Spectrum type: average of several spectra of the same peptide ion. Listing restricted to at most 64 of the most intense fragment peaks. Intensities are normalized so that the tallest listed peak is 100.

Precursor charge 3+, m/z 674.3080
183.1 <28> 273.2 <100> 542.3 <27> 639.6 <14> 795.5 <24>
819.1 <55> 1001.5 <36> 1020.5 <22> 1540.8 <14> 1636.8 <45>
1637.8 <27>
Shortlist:
  IPEAEDHDLQEDELDPR (possible, 60%)
Assigned peaks:
m/z 1001.5: y8
m/z 183.1: a2
m/z 1020.5: b9
m/z 639.6: b11++

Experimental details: The sample analysed here came from Zea mays. For these spectra the fragmentation method was HCD. Expect fragment mass errors of up to 0.5 m/z.